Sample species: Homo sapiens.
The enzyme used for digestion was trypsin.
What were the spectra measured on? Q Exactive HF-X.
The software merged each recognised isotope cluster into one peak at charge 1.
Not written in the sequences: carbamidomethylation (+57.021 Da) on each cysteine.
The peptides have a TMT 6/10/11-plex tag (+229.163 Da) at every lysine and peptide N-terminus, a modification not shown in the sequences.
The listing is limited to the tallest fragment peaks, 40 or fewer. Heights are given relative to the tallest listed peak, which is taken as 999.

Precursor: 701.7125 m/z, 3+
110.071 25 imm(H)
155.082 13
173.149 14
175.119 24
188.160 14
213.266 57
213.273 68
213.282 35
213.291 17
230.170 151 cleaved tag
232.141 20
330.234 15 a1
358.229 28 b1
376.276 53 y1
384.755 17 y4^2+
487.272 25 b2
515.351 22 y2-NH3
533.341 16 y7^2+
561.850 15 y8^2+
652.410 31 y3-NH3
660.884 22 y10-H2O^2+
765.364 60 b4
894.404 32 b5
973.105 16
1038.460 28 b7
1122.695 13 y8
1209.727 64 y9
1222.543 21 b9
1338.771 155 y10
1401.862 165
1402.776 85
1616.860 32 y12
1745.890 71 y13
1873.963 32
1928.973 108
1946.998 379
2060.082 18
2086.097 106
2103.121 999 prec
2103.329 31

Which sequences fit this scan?
QEYDESGPSIVHRK
Posterior probability: 0.99
Other candidates: nothing close

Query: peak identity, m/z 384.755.
Identity of m/z 384.755: y4^2+ - the last 4 residues (VHRK), charge 2+.